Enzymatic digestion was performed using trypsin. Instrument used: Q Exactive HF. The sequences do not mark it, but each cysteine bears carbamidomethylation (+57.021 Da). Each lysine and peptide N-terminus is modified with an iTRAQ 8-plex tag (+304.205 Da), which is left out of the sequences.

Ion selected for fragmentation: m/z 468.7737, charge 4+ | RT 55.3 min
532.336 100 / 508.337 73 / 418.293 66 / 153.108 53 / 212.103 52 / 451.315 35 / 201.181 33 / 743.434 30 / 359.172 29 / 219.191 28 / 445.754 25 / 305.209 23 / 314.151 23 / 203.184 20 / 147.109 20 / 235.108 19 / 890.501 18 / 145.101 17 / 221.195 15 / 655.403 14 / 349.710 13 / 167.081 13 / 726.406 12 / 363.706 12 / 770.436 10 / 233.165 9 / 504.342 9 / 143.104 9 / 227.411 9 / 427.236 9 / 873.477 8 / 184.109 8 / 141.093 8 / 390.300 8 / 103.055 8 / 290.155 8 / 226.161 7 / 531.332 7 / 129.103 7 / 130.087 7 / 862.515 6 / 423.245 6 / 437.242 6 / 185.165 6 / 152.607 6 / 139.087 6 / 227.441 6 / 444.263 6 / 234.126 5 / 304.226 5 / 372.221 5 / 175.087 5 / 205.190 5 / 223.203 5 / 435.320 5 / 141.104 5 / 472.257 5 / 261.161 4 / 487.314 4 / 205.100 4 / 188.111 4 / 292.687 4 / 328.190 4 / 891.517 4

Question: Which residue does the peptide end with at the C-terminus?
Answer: K, lysine.

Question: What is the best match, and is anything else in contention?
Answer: LNPNFLVDFGK
Est. probability: 99%
Alternatives: nothing close

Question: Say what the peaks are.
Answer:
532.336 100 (b2) / 508.337 73 (y2) / 418.293 66 (b1) / 153.108 53 (unassigned) / 212.103 52 (unassigned) / 451.315 35 (y1) / 201.181 33 (unassigned) / 743.434 30 (b4) / 359.172 29 (unassigned) / 219.191 28 (unassigned) / 445.754 25 (unassigned) / 305.209 23 (whole tag) / 314.151 23 (unassigned) / 203.184 20 (unassigned) / 147.109 20 (unassigned) / 235.108 19 (unassigned) / 890.501 18 (b5) / 145.101 17 (unassigned) / 221.195 15 (unassigned) / 655.403 14 (y3) / 349.710 13 (unassigned) / 167.081 13 (unassigned) / 726.406 12 (b4-17) / 363.706 12 (unassigned) / 770.436 10 (y4) / 233.165 9 (unassigned) / 504.342 9 (a2) / 143.104 9 (unassigned) / 227.411 9 (unassigned) / 427.236 9 (unassigned) / 873.477 8 (b5-17) / 184.109 8 (unassigned) / 141.093 8 (unassigned) / 390.300 8 (a1) / 103.055 8 (unassigned) / 290.155 8 (unassigned) / 226.161 7 (y1(2+)) / 531.332 7 (unassigned) / 129.103 7 (unassigned) / 130.087 7 (unassigned) / 862.515 6 (unassigned) / 423.245 6 (unassigned) / 437.242 6 (unassigned) / 185.165 6 (unassigned) / 152.607 6 (unassigned) / 139.087 6 (unassigned) / 227.441 6 (unassigned) / 444.263 6 (unassigned) / 234.126 5 (unassigned) / 304.226 5 (unassigned) / 372.221 5 (unassigned) / 175.087 5 (unassigned) / 205.190 5 (unassigned) / 223.203 5 (unassigned) / 435.320 5 (unassigned) / 141.104 5 (unassigned) / 472.257 5 (unassigned) / 261.161 4 (unassigned) / 487.314 4 (unassigned) / 205.100 4 (unassigned) / 188.111 4 (unassigned) / 292.687 4 (unassigned) / 328.190 4 (unassigned) / 891.517 4 (unassigned)

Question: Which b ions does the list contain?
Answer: b1, b2, b4 and b5.

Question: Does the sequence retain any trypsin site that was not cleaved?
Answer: No, none.

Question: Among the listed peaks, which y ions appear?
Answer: y1, y2, y3 and y4.

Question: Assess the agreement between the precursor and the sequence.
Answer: That is an error of -5.8 ppm, since the calculated m/z is 468.7764.